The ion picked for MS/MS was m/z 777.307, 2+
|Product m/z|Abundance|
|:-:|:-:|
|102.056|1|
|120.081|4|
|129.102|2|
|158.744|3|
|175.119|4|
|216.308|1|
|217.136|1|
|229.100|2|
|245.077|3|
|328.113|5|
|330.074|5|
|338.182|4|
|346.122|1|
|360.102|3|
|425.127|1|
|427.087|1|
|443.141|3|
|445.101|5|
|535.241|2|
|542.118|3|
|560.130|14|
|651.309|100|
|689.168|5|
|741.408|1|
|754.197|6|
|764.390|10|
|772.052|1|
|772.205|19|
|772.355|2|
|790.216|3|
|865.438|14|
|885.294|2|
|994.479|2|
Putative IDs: {"C[Pyro-carbamidomethyl]GEDDETIPSEYR": "likely, 70%"}
Annotated peaks: imm. E (102.056); y1 (175.119); int(ED) (245.077); int(DET-H2O) (328.113); b3 (330.074); y2 (338.182); int(DET) (346.122); int(EDD) (360.102); b4-H2O (427.087); b4 (445.101); b5-H2O (542.118); b5 (560.130); y5 (651.309); b6 (689.168); y6 (764.390); b7-H2O (772.205); b7 (790.216); y7 (865.438); b8-H2O (885.294); y8 (994.479)

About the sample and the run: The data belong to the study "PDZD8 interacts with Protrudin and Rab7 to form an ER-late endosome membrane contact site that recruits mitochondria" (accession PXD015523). Organism of origin: Homo sapiens. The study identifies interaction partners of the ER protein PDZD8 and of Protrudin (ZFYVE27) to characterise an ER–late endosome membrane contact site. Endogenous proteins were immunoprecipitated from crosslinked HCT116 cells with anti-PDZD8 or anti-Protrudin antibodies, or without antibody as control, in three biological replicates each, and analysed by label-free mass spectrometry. Sample details: strain: HCT116; material: cells; treatment: DSP crosslinking; extract: immunoprecipitation, on-bead tryptic digest. Protein cleavage by trypsin. Instrument | Q Exactive Plus. Fragments with a clear isotope pattern were recalculated as singly charged ions.